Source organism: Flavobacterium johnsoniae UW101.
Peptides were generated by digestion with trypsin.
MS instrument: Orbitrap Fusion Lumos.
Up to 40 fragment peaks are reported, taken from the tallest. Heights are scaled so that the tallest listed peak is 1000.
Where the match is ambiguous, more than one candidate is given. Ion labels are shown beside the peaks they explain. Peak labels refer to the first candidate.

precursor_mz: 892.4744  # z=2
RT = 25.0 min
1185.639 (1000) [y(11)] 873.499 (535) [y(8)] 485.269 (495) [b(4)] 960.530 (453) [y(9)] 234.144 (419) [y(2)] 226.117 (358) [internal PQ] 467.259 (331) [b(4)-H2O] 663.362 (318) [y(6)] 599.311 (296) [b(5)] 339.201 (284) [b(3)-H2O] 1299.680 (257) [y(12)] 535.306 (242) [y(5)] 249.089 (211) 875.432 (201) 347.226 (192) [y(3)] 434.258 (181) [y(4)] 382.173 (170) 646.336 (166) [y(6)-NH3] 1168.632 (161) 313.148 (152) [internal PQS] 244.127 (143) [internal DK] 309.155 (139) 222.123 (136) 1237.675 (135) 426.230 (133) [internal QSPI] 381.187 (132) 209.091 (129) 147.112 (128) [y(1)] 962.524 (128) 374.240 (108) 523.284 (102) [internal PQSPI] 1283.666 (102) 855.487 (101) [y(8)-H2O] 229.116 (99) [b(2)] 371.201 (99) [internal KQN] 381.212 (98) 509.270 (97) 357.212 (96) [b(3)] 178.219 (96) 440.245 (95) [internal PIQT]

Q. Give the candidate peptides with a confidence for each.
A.
1. IDKQNPQSPIQTSLSK (confidence 99%)